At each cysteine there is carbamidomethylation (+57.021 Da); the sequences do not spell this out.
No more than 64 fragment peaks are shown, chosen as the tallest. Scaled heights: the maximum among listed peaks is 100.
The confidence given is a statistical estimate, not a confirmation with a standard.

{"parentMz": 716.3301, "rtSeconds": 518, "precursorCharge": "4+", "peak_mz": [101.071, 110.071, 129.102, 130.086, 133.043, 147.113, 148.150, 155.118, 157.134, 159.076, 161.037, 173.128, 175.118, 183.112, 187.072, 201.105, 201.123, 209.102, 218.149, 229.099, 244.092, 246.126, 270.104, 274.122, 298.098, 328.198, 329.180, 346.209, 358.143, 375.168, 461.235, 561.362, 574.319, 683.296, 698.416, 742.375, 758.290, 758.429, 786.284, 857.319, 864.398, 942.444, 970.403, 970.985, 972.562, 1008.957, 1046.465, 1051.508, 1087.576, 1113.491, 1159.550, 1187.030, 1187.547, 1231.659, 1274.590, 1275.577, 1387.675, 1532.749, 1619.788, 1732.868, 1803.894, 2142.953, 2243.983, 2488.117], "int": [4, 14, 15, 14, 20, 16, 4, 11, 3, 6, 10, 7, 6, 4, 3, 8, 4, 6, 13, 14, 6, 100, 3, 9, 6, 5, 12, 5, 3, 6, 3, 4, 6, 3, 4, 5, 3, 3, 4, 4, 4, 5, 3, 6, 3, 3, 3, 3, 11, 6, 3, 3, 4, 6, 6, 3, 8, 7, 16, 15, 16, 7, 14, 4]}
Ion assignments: y1 +K (147.113); y2 +A (218.149); y3 +Q (346.209); y4 +D (461.235); y5 +L (574.319); y9 (1087.576); y14 (1532.749); y15 +S (1619.788); y16 +L (1732.868); y17 +A (1803.894); y18²⁺ +H (970.985); y23 (2488.117); b2 +CL (274.122); b3 +T (375.168); y1-H2O (129.102); y1-NH3 (130.086); y2-NH3 (201.123); y3-H2O (328.198); y3-NH3 (329.180); a1 (133.043); a2 (246.126); TG internal (159.076); GE internal (187.072); HA internal (209.102); DQ internal (244.092); CH internal (298.098); immonium Q (101.071); immonium H (110.071)
Top hit: CLTGESNCHALSGSTAELREDLDQAK
Certainty: almost certain
Monoisotopic mass: 2861.2920 Da | Precursor error: -0.2 ppm | Matched intensity: 65% | Bond coverage: 13 of 25

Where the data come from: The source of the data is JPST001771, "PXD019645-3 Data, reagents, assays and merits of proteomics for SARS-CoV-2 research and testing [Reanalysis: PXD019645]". Recorded for this sample: material: cells. Proteolysis was carried out with trypsin. The data come from Orbitrap Fusion Lumos.